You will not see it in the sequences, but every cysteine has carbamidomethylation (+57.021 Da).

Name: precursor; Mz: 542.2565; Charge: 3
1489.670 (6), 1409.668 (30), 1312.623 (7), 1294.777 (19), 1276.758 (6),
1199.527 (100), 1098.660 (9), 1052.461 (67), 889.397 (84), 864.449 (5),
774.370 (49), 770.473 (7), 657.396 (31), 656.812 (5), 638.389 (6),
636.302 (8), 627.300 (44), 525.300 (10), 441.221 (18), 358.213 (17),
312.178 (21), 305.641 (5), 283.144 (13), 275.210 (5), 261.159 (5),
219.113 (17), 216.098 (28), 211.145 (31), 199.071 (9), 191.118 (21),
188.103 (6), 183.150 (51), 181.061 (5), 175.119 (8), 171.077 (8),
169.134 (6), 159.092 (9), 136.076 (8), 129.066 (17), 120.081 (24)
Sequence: TNPIFYN(+0.98)FWEHR
Estimated confidence: confident, 99%
Chemical formula: C78H101N19O20; Mass error: +0.4 ppm; Intensity explained: 77%; Precursor neutral mass: 1623.748 Da; Order not shown by the fragments: T1-N2
Peak annotations: 175.119 [y1+ +R]; 312.178 [y2+ +H]; 441.221 [y3+ +E]; 627.300 [y4+ +W]; 774.370 [y5+ +F]; 889.397 [y6+ +N(+0.98)]; 1052.461 [y7+ +Y]; 1199.527 [y8+ +F]; 1312.623 [y9+ +I]; 656.812 [y9++]; 1409.668 [y10+ +P]; 216.098 [b2+ +TN]; 305.641 [y4-NH3++]; 199.071 [b2-NH3+]; 188.103 [a2+]; 183.150 [PI-CO internal]; 211.145 [PI internal]; 261.159 [IF internal]; 358.213 [PIF internal]; 636.302 [PIFYN(+0.98) internal]; 120.081 [imm F]; 136.076 [imm Y]; 159.092 [imm W]

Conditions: Species in the dataset: Spodoptera frugiperda and Trichoplusia ni. Recorded for this sample: strain: High Five; material: cells; extract: tryptic peptides, high pH reversed-phase prefractionated; method: MaxQuant Andromeda peak list, HCD FTMS. Digestion of the proteins employed trypsin. Multiply charged fragments may be listed at their singly charged m/z, since the data were charge-deconvoluted.